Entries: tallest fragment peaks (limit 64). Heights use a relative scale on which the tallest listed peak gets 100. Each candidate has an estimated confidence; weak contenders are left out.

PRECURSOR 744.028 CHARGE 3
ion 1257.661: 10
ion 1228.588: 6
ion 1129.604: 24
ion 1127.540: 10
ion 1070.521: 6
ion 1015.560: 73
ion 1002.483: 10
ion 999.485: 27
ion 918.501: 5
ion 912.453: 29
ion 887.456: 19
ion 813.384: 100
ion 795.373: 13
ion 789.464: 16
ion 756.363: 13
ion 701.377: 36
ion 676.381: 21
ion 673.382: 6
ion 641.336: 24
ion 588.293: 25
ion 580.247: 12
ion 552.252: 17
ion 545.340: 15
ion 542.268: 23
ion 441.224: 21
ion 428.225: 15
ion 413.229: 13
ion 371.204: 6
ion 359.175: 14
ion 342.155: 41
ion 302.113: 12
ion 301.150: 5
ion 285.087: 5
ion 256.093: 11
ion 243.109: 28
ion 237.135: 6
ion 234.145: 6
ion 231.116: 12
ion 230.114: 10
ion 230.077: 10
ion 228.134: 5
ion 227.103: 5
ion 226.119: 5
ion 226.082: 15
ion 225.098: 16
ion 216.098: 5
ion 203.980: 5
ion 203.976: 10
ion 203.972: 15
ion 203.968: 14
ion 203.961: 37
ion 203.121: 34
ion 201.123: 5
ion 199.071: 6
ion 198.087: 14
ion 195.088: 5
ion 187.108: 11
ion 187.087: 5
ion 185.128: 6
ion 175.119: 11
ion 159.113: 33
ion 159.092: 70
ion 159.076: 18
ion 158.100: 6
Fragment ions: 234.145 y2; 371.204 y3; 428.225 y4; 542.268 y5; 641.336 y6; 756.363 y7; 813.384 y8; 912.453 y9; 999.485 y10; 1070.521 y11; 1127.540 y12; 1228.588 y13; 342.155 b3; 441.224 b4; 588.293 b5; 701.377 b6; 887.456 b7; 1002.483 b8; 795.373 b15++; 187.087 b2-H2O; 413.229 a4; 673.382 a6; 159.076 int TG; 159.113 int SV-CO; 187.108 int SV; 195.088 int GH; 198.087 int GAS-H2O; 216.098 int GAS; 225.098 int HS; 230.114 int TGA; 237.135 int HV; 302.113 int WD; 159.092 imm(W)
Sequence: FGHVFLWDTGASVGDVNGHSK
Conf.: very high
Modified residues: none
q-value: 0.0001
Neutral mass: 2229.062 Da
Residues the ladder does not order: F1-H3, S20-K21

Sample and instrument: Digestion of the proteins employed trypsin. Recorded on Q Exactive.